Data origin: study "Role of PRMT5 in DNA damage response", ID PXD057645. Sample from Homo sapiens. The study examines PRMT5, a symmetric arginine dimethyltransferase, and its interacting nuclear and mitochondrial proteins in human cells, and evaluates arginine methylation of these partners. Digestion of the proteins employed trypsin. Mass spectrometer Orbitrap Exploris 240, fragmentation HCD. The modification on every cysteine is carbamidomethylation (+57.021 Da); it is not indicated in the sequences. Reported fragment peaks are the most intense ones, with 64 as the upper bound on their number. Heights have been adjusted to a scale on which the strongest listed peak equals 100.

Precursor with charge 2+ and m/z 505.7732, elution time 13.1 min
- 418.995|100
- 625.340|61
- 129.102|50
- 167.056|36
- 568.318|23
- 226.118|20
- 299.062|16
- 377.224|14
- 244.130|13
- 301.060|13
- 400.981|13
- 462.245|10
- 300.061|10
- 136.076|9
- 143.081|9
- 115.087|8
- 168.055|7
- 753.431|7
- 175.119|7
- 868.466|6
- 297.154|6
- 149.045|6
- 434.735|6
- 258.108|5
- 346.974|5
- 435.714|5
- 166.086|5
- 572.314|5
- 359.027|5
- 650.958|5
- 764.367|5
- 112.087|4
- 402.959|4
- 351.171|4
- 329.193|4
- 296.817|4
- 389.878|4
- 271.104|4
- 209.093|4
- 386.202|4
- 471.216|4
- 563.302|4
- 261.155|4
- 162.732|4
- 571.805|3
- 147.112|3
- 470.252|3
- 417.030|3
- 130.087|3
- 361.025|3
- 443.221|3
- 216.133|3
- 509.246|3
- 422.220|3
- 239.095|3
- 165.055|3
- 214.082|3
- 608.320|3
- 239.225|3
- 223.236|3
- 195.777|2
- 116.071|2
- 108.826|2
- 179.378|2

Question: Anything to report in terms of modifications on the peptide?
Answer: No, none to report.

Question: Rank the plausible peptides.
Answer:
1. AADKGPAAGPR | near certain

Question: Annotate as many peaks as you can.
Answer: y1 175.119 | y3 329.193 | y6 568.318 | y7 625.340 | y8 753.431 | y8^2 377.224 | y9 868.466 | y9^2 434.735 | y10^2 470.252 | b2 143.081 | b3 258.108 | b4 386.202 | b5 443.221 | y7-NH3 608.320 | b7-H2O^2 297.154 | a2 115.087 | internal GPA 226.118 | imm. R-NH3 112.087

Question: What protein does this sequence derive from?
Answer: ATP-dependent RNA helicase DDX54 (DDX54, Q8TDD1), residues 2 to 12.

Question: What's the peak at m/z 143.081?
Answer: The m/z 143.081 peak is b2, meaning the first 2 residues (AA), charge 1+.